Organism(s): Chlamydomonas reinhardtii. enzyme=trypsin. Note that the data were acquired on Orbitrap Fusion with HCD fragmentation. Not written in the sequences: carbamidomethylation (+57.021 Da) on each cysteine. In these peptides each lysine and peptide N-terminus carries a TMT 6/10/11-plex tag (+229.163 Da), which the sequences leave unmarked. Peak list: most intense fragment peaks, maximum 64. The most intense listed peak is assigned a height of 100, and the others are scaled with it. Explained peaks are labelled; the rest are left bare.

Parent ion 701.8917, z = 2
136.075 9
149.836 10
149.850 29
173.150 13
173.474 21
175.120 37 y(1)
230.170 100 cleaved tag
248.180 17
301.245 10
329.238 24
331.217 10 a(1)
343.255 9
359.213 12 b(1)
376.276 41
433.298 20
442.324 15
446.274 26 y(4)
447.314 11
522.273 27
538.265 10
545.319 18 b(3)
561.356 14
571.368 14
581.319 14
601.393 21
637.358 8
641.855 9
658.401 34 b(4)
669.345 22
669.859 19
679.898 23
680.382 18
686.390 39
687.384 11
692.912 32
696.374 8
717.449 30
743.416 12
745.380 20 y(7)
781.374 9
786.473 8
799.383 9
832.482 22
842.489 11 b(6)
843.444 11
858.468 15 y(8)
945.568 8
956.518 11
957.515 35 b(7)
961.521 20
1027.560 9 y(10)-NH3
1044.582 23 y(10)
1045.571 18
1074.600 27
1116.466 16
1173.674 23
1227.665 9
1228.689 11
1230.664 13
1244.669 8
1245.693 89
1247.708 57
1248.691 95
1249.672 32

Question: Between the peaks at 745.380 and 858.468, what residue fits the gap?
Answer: Gap 113.088: leucine or isoleucine (L/I), residue mass 113.084.

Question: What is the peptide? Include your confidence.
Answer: ESVLPSDVTAR
Probability correct: 99%

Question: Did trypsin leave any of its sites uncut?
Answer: None.

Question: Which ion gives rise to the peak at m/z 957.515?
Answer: m/z 957.515 is identified as b(7), representing the first 7 residues (ESVLPSD), charge 1+.